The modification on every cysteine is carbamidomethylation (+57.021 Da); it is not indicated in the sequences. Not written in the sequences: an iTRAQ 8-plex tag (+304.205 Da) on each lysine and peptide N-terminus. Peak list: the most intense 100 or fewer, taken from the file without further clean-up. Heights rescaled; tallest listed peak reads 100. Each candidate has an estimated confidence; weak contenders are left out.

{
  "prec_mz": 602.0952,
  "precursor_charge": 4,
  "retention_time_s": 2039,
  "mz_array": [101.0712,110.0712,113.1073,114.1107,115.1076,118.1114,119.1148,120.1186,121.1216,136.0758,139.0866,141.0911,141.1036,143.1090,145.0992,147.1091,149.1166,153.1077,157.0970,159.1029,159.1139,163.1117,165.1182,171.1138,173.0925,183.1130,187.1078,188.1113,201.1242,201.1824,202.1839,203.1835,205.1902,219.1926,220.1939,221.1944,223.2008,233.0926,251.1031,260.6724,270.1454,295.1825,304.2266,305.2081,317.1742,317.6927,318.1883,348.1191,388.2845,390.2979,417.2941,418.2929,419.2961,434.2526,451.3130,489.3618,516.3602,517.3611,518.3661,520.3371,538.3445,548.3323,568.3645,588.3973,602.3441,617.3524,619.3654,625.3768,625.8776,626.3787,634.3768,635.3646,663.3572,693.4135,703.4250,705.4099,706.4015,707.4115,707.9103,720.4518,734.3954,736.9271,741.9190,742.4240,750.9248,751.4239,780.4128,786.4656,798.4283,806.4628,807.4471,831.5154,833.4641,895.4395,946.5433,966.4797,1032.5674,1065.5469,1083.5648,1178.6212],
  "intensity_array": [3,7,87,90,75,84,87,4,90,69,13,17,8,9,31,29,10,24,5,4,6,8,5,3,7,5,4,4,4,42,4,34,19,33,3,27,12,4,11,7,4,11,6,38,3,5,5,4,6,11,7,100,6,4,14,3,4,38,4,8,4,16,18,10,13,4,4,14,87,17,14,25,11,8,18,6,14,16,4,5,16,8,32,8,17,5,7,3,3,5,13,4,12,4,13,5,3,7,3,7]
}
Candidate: IVADKDYSVTANS[-18.0106]K (90%)
Molecular formula: C86[13C]21H177N26[15N]3O32 | Theoretical neutral mass: 2404.3730 Da | Precursor mass error: -8.8 ppm | Matched intensity: 67% | Bond coverage: 13 of 13 | Order not fixed by the main ion series: none
Fragment ions: 113.1073 tag reporter; 114.1107 tag reporter; 115.1076 tag reporter; 118.1114 tag reporter; 119.1148 tag reporter; 120.1186 tag reporter; 121.1216 tag reporter; 136.0758 immonium Y; 173.0925 internal TA; 183.1130 internal VT-H2O; 187.1078 internal SV; 201.1242 internal VT; 233.0926 internal YS-H2O; 251.1031 internal YS; 260.6724 y2^2; 305.2081 cleaved tag; 317.6927 y3^2; 390.2979 a1; 418.2929 b1; 419.2961 b1 isotope; 451.3130 y1; 489.3618 a2; 517.3611 b2; 518.3661 b2 isotope; 520.3371 y2; 548.3323 internal DK; 568.3645 b5^2; 588.3973 b3; 617.3524 y3-NH3; 619.3654 internal ADK; 625.8776 b6^2; 626.3787 b6^2 isotope; 634.3768 y3; 663.3572 y13^3; 703.4250 b4; 705.4099 y4; 707.4115 b7^2; 707.9103 b7^2 isotope; 734.3954 internal ADKD; 741.9190 b8-H2O^2; 742.4240 b8-H2O^2 isotope; 750.9248 b8^2; 751.4239 b8^2 isotope; 798.4283 internal KDYS; 806.4628 y5

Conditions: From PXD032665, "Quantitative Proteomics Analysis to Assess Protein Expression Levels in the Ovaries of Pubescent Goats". In terms of species, the sample is from Capra hircus. Sample details: strain: Anhui white goat; material: ovary; itraq mix: prepubertal and pubertal ovaries. Proteins were subjected to digestion with trypsin. For these measurements the instrument was Q Exactive HF.